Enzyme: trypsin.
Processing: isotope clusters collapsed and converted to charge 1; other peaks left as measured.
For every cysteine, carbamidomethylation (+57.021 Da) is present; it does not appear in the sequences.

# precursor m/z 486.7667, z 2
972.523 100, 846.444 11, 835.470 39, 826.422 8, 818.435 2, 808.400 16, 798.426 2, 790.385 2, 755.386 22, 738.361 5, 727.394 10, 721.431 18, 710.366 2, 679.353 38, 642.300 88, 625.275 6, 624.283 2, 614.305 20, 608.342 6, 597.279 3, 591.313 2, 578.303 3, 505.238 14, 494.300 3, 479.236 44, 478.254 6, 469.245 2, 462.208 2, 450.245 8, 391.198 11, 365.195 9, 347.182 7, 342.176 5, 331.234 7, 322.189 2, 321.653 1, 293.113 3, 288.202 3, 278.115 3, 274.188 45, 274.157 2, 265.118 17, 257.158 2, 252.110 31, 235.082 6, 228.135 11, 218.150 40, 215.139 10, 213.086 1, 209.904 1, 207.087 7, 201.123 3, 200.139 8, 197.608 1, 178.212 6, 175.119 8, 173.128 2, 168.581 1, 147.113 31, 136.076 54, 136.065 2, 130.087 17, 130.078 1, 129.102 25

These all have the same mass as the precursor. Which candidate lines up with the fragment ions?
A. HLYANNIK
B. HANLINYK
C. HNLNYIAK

C fits best. The counts of b and y ions that match are 3 for A, 3 for B and 14 for C.

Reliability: 99%
Explained peaks:
ion	m/z
p	972.523
b5	642.300
imm(Y)	136.076
b4	479.236
y2	218.150
y7	835.470
y1	147.113
b2	252.110
y1-H2O	129.102
b6	755.386
a5	614.305
y6	721.431
y1-NH3	130.087
internal NLNY	505.238
internal LNY	391.198
internal NL	228.135
a6	727.394
b3	365.195
b7	826.422
y2-H2O	200.139
y3	331.234
b3-H2O	347.182
y5	608.342
b2-NH3	235.082
b5-NH3	625.275
p-NH3(2+)	478.254
internal NLN	342.176
b6-NH3	738.361
y4	494.300
internal NY	278.115
y2-NH3	201.123
a7	798.426
b4-NH3	462.208
y5-NH3	591.313
y7-NH3	818.435
b5(2+)	321.653